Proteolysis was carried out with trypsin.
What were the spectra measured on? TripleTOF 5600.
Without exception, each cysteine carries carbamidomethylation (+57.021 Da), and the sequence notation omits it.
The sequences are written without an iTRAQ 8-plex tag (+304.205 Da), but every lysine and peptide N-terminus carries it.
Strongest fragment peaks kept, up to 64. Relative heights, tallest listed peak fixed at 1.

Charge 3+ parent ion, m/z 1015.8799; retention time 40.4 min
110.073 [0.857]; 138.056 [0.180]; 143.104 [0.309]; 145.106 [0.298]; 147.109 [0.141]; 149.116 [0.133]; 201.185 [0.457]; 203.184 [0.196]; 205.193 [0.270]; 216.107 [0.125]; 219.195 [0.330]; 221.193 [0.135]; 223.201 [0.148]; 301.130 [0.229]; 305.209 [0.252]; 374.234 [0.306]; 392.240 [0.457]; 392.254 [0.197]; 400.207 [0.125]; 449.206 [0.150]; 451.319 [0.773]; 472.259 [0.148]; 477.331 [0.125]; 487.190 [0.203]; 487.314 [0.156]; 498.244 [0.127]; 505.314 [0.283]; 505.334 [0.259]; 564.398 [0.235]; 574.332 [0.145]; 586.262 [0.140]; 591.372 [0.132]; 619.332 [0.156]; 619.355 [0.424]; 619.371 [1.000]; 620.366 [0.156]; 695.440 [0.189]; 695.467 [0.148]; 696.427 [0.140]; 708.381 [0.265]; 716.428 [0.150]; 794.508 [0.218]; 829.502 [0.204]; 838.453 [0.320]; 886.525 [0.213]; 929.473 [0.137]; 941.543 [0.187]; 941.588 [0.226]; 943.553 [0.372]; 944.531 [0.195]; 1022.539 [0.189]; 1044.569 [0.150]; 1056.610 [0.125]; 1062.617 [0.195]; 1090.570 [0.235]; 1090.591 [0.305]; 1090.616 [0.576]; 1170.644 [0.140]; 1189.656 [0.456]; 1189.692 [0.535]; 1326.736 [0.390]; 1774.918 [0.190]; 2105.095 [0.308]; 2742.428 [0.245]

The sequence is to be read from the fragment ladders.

Precursor: m/z 1015.8799; charge: 3+; neutral mass: 3044.618 Da.

Start at 19.018 (water plus a proton) and follow the y series from the C-terminus:
y1 451.319: +432.301 = K(+304.21)
y2 564.398: +113.079 = L/I
y3 695.440: +131.042 = M
y4 794.508: +99.068 = V
y5 941.588: +147.080 = F
y6 1056.610: +115.022 = D
y7 1170.644: +114.034 = N
Gap between the last y ion and the whole peptide (MH+): 1874.98 = a gap that this step does not resolve

b ladder from the N-terminus, baseline proton = 1.007:
b1 392.240: +391.233 = S with the terminal +304.21
b2 505.334: +113.094 = L/I
b3 619.371: +114.037 = N
b4 716.428: +97.057 = P
b5 829.502: +113.074 = L/I
b6 886.525: +57.023 = G
b7 943.553: +57.028 = G
b8 1090.616: +147.063 = F
b9 1189.692: +99.076 = V
b10 1326.736: +137.044 = H
b ion 1774.918: +448.182 = a gap that this step does not resolve

Across the two ladders, b 1774.918 to the complement of y 1170.644: 101.07 = T

These singly charged ions give only part of the sequence: SLNPLGGFVH(448.182 Da)TNDFVMLK. L is written for L/I.

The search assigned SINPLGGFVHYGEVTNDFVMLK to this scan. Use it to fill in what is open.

- YGEV: calculated 448.196, observed 448.182
Whole peptide: calculated 3044.625 Da, measured 3044.618.

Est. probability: 99%
Annotation:
* 110.07 = immonium H
* 301.13 = HY internal
* 305.21 = cleaved tag
* 392.24 = b1
* 449.21 = YGEV internal
* 451.32 = y1
* 477.33 = a2
* 487.19 = HYGE internal
* 487.31 = b2-H2O
* 505.33 = b2
* 564.40 = y2
* 591.37 = a3
* 619.37 = b3
* 695.44 = y3
* 716.43 = b4
* 794.51 = y4
* 829.50 = b5
* 838.45 = b13^2+
* 886.53 = b6
* 941.59 = y5
* 943.55 = b7
* 1056.61 = y6
* 1062.62 = a8
* 1090.62 = b8
* 1170.64 = y7
* 1189.69 = b9
* 1326.74 = b10
* 1774.92 = b14
* 2105.10 = b17